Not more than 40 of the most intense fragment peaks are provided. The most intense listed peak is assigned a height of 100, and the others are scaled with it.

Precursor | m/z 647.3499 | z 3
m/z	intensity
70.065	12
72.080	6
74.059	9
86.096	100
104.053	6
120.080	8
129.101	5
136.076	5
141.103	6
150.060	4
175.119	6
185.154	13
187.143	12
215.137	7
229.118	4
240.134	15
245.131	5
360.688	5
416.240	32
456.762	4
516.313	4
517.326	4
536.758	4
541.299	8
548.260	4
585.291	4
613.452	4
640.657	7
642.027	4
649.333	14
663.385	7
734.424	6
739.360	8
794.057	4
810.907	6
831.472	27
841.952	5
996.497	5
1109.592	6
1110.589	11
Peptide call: EKPGILDQDLPAFVIER (confidence 90%)
Modifications: none
Elemental formula: C88H142N22O27
Calculated monoisotopic mass: 1939.0415 Da
Intensity explained: 60%
Cleavages seen: 7 of 16
From protein: 2,3-bisphosphoglycerate-independent phosphoglycerate mutase (pgm3, G4T030)
Position in protein: 246-262
Taxon: Methylotuvimicrobium alcaliphilum
Neutral mass: 1939.028 Da
Peaks accounted for: 175.119 is y1; 516.313 is y4; 663.385 is y5; 734.424 is y6; 831.472 is y7; 416.240 is y7 2+; 841.952 is y15 2+; 996.497 is b9; 1109.592 is b10; 240.134 is b2-H2O; 229.118 is internal-LD; 70.065 is Imm-P; 72.080 is Imm-V; 86.096 is Imm-L/I; 120.080 is Imm-F

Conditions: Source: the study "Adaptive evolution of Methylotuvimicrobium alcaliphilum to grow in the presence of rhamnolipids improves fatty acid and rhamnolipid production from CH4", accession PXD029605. The origin of the sample is Methylotuvimicrobium alcaliphilum 20Z. The sample: material: cells; medium: Pi medium with methane. The enzyme used for digestion was trypsin. Instrument for these spectra: 6550 iFunnel Q-TOF LC/MS.